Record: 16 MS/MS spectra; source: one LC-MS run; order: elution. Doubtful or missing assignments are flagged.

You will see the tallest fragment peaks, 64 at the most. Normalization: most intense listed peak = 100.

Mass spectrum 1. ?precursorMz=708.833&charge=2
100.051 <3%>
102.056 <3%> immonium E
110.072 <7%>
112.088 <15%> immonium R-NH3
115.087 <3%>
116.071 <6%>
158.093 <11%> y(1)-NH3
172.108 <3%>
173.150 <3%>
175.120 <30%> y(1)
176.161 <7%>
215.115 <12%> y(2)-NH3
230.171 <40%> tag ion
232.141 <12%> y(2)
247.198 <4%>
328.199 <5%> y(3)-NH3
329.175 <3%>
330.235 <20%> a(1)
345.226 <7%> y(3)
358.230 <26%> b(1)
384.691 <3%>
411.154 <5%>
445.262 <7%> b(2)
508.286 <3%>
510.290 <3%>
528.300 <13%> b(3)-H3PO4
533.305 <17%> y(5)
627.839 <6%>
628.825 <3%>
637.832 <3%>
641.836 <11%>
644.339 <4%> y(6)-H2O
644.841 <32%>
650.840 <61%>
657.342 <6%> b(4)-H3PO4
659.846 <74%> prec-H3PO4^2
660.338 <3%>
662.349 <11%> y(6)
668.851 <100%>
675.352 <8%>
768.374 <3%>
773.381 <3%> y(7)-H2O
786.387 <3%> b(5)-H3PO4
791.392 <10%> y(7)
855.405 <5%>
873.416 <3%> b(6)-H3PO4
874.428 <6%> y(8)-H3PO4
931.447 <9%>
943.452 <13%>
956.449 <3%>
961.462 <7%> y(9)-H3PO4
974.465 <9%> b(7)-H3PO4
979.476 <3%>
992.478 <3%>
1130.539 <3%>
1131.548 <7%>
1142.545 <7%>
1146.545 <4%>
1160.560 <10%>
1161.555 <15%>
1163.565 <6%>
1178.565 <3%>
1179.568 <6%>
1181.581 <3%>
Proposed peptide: [TMT6plex]-QST[Phospho]EESTIGR, 99%

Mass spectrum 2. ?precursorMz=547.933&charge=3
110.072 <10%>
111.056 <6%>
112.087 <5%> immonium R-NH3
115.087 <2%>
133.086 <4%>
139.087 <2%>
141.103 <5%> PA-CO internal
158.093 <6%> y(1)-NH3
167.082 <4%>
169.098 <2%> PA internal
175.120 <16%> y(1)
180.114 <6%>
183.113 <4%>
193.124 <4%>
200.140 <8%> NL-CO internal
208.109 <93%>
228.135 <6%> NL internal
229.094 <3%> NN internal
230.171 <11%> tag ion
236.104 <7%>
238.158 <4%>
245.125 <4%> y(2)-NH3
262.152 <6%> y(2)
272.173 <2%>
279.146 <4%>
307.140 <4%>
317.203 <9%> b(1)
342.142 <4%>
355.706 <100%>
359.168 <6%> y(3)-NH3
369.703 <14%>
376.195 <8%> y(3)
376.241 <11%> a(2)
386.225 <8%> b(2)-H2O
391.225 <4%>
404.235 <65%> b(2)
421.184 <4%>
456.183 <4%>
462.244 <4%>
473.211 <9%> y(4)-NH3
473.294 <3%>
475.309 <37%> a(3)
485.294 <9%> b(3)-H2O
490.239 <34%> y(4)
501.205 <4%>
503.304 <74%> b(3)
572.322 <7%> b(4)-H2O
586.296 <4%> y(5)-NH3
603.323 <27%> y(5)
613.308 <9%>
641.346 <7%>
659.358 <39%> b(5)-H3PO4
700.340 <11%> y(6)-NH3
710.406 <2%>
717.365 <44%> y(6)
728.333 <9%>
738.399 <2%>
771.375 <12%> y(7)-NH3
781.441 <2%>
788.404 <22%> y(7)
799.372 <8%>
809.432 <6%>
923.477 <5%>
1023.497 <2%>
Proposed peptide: [TMT6plex]-SSVSS[Phospho]PANLNNSR, 65%; [TMT6plex]-SSVS[Phospho]SPANLNNSR, 30%
Positional isomers that this scan does not fully resolve.

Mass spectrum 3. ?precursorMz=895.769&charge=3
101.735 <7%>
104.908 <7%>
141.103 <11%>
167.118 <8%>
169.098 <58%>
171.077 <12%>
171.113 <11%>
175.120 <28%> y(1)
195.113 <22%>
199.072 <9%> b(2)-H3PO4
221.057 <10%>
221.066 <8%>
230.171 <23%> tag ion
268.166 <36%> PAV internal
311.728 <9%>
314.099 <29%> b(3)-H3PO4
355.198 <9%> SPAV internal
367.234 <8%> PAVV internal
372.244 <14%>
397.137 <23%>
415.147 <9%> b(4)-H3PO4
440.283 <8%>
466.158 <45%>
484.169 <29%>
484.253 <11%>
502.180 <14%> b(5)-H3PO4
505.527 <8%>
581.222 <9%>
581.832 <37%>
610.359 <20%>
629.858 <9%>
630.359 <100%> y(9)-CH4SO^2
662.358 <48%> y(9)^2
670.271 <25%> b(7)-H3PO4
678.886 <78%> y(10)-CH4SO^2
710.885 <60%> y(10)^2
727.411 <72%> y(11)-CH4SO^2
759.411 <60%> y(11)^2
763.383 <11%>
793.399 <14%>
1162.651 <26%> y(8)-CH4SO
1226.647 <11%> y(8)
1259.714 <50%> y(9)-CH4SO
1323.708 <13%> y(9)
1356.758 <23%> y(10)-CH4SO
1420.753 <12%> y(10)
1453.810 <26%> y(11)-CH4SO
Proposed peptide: [Acetyl]-S[Phospho]SDTSPAVVTTPPPPSM[Oxidation]PHK[TMT6plex]ER, 35%; [Acetyl]-SSDTS[Phospho]PAVVTTPPPPSM[Oxidation]PHK[TMT6plex]ER, 15%; [Acetyl]-SS[Phospho]DTSPAVVTTPPPPSM[Oxidation]PHK[TMT6plex]ER, 15%; [Acetyl]-SSDTSPAVVTT[Phospho]PPPPSM[Oxidation]PHK[TMT6plex]ER, 10%
Positional isomers that this scan does not fully resolve.

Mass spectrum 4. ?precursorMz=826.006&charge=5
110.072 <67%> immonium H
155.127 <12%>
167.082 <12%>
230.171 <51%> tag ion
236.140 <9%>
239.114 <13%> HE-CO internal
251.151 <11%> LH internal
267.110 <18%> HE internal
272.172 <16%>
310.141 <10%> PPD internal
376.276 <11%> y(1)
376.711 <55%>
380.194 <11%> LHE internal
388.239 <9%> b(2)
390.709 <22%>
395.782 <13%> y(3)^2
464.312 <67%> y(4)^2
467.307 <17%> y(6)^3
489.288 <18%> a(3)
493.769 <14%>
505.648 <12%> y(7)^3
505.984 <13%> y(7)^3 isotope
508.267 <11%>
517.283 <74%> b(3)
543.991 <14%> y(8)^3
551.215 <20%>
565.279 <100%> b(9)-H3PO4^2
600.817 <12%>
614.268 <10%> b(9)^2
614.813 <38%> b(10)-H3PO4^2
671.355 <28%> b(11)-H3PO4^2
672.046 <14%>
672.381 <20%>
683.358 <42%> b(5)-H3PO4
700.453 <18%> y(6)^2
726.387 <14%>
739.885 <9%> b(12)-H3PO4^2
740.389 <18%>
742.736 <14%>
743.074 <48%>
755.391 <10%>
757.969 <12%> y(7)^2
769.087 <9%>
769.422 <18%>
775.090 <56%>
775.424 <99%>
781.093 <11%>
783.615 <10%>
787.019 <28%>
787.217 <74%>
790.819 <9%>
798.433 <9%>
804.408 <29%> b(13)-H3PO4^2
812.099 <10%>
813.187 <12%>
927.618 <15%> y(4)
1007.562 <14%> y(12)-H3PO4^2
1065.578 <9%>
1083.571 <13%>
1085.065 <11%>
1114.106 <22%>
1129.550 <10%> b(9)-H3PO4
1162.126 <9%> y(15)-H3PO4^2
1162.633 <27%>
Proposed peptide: [TMT6plex]-TGEPS[Phospho]PPHDVLHEPPDTVS[Phospho]DDDK[TMT6plex]DHGK[TMT6plex]K[TMT6plex], 60%; [TMT6plex]-TGEPS[Phospho]PPHDVLHEPPDT[Phospho]VSDDDK[TMT6plex]DHGK[TMT6plex]K[TMT6plex], 40%
Positional isomers that this scan does not fully resolve.

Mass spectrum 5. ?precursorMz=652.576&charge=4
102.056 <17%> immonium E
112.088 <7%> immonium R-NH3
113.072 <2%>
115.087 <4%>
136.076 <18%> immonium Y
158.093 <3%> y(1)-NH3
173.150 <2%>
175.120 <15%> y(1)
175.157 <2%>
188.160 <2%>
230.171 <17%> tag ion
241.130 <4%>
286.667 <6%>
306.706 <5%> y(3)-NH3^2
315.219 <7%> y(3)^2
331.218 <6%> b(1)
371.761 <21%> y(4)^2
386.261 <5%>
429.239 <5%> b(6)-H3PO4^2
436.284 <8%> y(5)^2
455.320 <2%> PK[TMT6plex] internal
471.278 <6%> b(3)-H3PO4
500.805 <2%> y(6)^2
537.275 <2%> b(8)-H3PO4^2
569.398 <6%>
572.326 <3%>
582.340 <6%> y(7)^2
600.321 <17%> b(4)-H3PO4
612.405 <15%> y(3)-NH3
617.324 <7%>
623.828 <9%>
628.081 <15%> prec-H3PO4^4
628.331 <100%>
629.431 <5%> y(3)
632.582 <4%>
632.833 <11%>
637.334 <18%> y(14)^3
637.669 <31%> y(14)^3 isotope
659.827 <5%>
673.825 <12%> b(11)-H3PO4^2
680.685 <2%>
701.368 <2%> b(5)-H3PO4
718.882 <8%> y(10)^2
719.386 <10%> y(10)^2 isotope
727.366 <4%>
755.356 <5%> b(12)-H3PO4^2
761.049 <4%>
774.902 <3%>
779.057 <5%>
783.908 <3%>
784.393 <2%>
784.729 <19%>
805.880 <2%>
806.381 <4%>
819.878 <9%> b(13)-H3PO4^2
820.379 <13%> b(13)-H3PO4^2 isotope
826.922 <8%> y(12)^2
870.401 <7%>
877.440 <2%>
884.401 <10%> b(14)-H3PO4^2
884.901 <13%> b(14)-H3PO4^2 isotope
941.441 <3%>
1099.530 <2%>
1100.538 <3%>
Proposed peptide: [TMT6plex]-TAS[Phospho]ETRSEGSEYEEIPK[TMT6plex]R, 80%; [TMT6plex]-T[Phospho]ASETRSEGSEYEEIPK[TMT6plex]R, 10%; [TMT6plex]-TASET[Phospho]RSEGSEYEEIPK[TMT6plex]R, 10%
Positional isomers that this scan does not fully resolve.

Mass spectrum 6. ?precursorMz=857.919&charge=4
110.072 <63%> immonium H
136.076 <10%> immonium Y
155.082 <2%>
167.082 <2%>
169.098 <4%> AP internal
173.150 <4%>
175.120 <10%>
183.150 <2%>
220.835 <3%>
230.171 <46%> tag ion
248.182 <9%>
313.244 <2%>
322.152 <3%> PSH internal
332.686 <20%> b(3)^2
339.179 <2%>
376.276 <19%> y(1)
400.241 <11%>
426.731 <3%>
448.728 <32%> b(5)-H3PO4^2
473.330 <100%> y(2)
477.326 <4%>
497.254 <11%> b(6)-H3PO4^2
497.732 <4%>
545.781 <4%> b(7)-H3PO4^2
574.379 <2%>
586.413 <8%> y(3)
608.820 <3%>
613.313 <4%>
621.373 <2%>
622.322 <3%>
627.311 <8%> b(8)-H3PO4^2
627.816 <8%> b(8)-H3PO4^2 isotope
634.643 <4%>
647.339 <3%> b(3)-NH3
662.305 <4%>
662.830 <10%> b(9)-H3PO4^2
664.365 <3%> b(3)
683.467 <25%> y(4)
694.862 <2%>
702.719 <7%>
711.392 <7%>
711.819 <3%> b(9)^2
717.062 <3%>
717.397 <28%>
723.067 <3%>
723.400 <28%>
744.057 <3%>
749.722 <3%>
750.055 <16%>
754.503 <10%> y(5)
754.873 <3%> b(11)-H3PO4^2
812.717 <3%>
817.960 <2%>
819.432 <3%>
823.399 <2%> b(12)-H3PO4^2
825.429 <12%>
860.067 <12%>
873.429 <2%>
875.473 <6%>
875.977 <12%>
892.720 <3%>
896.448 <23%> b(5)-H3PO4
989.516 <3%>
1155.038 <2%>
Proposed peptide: [TMT6plex]-YRDYS[Phospho]PPYAPSHQQYSSSHNAPLPK[TMT6plex], 99%

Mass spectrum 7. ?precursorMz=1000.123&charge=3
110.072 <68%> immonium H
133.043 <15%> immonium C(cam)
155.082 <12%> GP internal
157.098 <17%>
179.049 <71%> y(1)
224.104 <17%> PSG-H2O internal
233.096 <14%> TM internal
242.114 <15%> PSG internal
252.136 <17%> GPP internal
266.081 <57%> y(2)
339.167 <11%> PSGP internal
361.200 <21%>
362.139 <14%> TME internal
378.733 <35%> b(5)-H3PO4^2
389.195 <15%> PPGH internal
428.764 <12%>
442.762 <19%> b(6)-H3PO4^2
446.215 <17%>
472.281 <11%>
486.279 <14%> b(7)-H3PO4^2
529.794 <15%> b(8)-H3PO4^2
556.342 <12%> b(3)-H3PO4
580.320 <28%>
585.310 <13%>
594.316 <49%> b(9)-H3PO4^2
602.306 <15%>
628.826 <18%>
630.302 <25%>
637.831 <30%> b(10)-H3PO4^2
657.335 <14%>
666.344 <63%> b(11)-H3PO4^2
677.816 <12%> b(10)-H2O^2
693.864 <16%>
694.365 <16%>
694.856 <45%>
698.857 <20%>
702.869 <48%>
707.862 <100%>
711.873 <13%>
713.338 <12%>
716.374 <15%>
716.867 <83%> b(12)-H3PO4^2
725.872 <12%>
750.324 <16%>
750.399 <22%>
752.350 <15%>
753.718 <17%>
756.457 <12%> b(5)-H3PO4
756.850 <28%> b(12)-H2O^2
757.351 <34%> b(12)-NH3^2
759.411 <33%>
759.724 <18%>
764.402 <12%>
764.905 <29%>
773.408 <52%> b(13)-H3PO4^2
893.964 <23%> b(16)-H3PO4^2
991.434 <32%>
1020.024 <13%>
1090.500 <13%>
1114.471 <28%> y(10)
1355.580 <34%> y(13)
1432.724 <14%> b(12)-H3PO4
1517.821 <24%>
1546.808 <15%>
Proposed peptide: [TMT6plex]-S[Phospho]RTLSQSSESGTLPSGPPGHTMEVSC[Carbamidomethyl], 45%; [TMT6plex]-SRTLS[Phospho]QSSESGTLPSGPPGHTMEVSC[Carbamidomethyl], 40%; [TMT6plex]-SRT[Phospho]LSQSSESGTLPSGPPGHTMEVSC[Carbamidomethyl], 10%
Positional isomers that this scan does not fully resolve.

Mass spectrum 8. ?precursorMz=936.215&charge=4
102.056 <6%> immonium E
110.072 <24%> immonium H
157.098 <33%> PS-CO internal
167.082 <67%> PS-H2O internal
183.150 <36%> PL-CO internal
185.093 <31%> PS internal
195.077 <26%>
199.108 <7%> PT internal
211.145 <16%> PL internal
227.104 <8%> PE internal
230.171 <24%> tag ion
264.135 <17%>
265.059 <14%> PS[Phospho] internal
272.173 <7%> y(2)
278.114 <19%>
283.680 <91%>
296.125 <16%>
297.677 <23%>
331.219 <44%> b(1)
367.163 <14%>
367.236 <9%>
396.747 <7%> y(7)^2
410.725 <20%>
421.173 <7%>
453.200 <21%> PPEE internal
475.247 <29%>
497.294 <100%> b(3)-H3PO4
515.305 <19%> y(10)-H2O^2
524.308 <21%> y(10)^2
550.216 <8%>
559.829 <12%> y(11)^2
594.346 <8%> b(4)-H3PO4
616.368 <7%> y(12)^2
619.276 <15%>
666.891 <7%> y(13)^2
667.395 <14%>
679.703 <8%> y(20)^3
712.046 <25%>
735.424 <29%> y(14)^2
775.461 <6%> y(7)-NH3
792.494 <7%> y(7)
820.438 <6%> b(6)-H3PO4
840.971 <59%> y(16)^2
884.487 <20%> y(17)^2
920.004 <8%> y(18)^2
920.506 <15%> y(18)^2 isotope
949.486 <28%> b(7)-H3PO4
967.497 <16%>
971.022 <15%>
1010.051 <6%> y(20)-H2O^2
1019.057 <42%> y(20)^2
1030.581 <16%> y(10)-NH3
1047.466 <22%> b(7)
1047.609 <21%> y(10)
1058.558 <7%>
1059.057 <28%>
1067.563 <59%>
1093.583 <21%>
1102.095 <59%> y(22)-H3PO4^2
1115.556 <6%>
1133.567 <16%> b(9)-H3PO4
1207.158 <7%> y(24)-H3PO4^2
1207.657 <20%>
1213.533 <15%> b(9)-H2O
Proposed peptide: [TMT6plex]-TPS[Phospho]PPEEPSPLPS[Phospho]PTASPNHTLAPASPAPVRPR, 85%; [TMT6plex]-TPS[Phospho]PPEEPSPLPSPT[Phospho]ASPNHTLAPASPAPVRPR, 5%
Positional isomers that this scan does not fully resolve.

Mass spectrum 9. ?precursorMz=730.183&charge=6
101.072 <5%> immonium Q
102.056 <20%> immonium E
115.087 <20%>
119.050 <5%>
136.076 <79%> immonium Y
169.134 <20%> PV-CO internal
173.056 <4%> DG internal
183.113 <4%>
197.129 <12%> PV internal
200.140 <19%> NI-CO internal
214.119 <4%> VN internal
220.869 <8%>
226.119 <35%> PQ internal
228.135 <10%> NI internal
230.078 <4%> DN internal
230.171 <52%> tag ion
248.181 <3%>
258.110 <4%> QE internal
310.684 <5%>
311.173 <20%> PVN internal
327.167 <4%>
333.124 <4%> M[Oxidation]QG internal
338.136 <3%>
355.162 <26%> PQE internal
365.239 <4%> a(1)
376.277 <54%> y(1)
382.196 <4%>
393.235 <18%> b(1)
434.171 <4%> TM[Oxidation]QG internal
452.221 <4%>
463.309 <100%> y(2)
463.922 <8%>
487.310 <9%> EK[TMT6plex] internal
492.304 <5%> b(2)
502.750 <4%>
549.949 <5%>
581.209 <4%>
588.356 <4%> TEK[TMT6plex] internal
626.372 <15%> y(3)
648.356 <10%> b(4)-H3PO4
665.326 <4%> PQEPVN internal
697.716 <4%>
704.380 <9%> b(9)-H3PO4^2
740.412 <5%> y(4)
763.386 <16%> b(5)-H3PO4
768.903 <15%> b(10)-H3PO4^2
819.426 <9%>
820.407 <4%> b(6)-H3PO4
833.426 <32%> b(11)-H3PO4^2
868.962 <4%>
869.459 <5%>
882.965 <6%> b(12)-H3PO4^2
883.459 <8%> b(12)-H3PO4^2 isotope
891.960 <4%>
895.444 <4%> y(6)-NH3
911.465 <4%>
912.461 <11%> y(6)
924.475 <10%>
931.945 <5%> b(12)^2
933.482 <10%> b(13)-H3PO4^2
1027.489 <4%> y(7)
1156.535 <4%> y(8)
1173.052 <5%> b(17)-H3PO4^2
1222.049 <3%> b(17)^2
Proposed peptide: [TMT6plex]-YVS[Phospho]SDGTEK[TMT6plex]EEVTM[Oxidation]QGM[Oxidation]PQEPVNIEDGDNYSK[TMT6plex], 50%; [TMT6plex]-YVSS[Phospho]DGTEK[TMT6plex]EEVTM[Oxidation]QGM[Oxidation]PQEPVNIEDGDNYSK[TMT6plex], 40%
Positional isomers that this scan does not fully resolve.

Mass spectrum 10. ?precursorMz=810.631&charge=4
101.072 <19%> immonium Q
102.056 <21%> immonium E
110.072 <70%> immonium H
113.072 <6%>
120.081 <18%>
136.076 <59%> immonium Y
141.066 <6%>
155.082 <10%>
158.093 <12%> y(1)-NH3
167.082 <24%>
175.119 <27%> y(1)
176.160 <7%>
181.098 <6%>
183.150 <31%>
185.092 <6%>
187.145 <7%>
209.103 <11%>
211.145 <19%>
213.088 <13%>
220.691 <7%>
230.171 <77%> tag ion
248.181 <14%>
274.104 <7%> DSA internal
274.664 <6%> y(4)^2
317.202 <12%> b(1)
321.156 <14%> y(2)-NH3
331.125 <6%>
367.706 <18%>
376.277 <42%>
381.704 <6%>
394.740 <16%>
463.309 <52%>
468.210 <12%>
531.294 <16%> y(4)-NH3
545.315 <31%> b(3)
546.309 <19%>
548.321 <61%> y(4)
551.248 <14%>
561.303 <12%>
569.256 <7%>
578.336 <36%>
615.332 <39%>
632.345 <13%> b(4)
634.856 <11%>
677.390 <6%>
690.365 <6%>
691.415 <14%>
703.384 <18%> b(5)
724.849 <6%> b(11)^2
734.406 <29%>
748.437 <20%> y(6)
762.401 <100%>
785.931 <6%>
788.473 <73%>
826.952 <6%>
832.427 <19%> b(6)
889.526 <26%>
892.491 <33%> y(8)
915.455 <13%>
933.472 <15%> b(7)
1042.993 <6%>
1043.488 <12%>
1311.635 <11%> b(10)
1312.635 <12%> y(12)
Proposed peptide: [TMT6plex]-SLDSAETYSQHAQS[Phospho]LDGTM[Oxidation]GSSIPLYR, 45%; [TMT6plex]-SLDSAETYSQHAQSLDGT[Phospho]M[Oxidation]GSSIPLYR, 35%; [TMT6plex]-SLDSAETY[Phospho]SQHAQSLDGTM[Oxidation]GSSIPLYR, 15%
Positional isomers that this scan does not fully resolve.

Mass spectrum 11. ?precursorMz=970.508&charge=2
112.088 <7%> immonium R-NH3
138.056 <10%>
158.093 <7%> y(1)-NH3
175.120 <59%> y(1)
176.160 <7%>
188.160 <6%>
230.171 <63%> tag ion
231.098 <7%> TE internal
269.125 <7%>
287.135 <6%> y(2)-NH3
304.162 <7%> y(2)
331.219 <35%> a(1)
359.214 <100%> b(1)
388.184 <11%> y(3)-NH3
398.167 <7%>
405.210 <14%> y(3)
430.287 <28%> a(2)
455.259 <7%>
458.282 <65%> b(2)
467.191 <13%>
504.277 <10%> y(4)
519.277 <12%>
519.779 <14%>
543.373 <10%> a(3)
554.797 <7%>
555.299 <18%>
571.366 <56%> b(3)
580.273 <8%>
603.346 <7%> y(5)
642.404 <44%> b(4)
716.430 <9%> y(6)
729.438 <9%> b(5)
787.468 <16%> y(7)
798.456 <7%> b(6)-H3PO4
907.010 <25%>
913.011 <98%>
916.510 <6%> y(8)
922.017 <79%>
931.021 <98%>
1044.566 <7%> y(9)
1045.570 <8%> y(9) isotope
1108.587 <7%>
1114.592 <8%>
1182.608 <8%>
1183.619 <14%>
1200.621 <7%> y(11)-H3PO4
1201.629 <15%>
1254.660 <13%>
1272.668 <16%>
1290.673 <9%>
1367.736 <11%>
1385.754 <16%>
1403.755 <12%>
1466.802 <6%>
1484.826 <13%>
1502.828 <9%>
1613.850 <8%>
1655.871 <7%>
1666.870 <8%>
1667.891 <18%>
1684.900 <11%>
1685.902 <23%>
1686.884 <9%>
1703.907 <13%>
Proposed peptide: [TMT6plex]-EVLASS[Phospho]QEALVVTER, 95%

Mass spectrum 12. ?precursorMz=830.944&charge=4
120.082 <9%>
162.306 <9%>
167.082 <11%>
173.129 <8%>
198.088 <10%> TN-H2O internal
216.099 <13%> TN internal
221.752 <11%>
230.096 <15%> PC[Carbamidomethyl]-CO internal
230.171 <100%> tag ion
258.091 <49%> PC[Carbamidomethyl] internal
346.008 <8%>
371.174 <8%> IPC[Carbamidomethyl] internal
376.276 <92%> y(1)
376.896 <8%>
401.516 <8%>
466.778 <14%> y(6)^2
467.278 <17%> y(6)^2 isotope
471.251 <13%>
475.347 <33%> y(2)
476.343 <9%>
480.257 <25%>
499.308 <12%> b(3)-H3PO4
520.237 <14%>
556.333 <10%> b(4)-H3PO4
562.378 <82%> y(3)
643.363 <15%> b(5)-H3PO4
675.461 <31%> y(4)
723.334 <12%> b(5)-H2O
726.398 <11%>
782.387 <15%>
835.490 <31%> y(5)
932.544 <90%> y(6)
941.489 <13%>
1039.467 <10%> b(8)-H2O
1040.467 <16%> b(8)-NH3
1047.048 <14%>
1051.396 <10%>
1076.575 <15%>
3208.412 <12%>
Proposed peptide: [TMT6plex]-SLS[Phospho]GSTNTVSSEGVTK[TMT6plex]DSIPC[Carbamidomethyl]LSVK[TMT6plex], 50%; [TMT6plex]-S[Phospho]LSGSTNTVSSEGVTK[TMT6plex]DSIPC[Carbamidomethyl]LSVK[TMT6plex], 35%
Positional isomers that this scan does not fully resolve.

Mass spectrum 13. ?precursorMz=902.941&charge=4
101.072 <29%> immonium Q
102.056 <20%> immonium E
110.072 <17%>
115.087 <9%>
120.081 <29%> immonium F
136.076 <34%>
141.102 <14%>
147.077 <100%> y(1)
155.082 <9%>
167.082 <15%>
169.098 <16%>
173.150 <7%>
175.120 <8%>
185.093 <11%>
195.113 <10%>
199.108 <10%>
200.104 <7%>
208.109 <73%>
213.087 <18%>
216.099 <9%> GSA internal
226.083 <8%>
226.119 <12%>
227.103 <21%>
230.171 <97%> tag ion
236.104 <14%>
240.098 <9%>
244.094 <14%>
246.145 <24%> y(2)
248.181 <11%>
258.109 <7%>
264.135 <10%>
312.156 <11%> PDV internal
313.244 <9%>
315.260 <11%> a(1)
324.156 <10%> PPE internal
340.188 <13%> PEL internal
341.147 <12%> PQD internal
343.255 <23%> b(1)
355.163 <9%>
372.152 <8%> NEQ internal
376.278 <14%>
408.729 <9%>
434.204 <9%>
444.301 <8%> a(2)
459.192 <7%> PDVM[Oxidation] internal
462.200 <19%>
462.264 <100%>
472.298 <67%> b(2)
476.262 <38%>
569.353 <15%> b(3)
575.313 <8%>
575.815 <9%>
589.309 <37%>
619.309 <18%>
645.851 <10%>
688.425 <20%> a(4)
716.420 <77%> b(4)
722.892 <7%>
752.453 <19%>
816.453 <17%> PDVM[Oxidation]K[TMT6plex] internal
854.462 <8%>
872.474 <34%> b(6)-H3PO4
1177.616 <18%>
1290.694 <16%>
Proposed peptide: [TMT6plex]-IEPFSS[Phospho]PPELPDVM[Oxidation]K[TMT6plex]PQDSGGSANEQAVQ, 75%; [TMT6plex]-IEPFS[Phospho]SPPELPDVM[Oxidation]K[TMT6plex]PQDSGGSANEQAVQ, 15%
Positional isomers that this scan does not fully resolve.

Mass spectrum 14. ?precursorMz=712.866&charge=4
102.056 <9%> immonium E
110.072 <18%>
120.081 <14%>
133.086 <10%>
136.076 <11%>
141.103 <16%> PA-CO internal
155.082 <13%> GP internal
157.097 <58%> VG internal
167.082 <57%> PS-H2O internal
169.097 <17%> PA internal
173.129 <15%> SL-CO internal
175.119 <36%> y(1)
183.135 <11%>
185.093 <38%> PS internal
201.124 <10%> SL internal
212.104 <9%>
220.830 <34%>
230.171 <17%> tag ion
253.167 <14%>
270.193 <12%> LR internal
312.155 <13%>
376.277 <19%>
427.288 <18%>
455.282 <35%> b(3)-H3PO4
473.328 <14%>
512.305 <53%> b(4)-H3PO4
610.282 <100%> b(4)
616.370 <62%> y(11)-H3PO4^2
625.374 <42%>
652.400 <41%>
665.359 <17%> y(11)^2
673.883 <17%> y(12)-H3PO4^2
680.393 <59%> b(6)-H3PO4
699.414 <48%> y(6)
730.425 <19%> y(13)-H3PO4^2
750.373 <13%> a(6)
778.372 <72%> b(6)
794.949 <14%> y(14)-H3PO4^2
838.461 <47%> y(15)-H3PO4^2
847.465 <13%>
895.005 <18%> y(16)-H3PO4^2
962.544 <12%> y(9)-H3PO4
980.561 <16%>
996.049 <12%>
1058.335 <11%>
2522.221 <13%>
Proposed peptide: [TMT6plex]-GS[Phospho]VGPAPSLSELDLRPPS[Phospho]PINLSR, 99%

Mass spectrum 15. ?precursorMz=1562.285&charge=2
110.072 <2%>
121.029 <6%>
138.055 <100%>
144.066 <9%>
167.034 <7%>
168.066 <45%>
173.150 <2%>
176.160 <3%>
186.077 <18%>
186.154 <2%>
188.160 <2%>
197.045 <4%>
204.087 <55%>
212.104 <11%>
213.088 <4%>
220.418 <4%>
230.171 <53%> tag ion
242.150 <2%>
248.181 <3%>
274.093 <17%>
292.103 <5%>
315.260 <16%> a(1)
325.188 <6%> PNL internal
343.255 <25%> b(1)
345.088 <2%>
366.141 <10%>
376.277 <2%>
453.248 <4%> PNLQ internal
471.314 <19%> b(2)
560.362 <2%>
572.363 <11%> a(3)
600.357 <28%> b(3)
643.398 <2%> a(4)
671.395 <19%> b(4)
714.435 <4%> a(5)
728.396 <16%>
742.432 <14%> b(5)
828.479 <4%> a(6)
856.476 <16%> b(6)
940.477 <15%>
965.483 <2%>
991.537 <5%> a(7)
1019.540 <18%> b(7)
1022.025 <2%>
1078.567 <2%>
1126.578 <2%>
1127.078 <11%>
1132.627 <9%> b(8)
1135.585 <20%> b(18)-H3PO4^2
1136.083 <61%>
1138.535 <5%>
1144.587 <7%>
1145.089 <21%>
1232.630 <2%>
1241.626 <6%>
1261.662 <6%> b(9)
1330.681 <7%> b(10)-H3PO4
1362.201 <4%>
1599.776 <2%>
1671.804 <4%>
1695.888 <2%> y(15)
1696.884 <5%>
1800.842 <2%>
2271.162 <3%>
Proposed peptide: [TMT6plex]-LQEAANYIES[Phospho]PDRETILDPNLQATL, 70%; [TMT6plex]-LQEAANYIESPDRETILDPNLQAT[Phospho]L, 20%
Positional isomers that this scan does not fully resolve.

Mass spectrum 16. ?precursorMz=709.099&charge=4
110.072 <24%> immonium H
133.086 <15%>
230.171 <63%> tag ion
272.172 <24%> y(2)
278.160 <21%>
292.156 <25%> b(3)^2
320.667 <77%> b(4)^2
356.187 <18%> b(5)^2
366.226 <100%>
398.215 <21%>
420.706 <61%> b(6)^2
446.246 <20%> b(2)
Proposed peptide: [TMT6plex]-TDHGAEIVYK[TMT6plex]S[Phospho]PVVSGDTS[Phospho]PR, 40%; [TMT6plex]-TDHGAEIVYK[TMT6plex]SPVVS[Phospho]GDTS[Phospho]PR, 15%; [TMT6plex]-TDHGAEIVYK[TMT6plex]S[Phospho]PVVS[Phospho]GDTSPR, 10%; [TMT6plex]-TDHGAEIVYK[TMT6plex]SPVVSGDT[Phospho]S[Phospho]PR, 10%
Positional isomers that this scan does not fully resolve.

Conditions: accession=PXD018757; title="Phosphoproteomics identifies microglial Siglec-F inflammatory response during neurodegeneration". Sample from Mus musculus. Recorded for this sample: method: TMT labelled, phosphopeptide enrichment, LC-MS/MS. Digestion: trypsin. Fragmentation was done with HCD.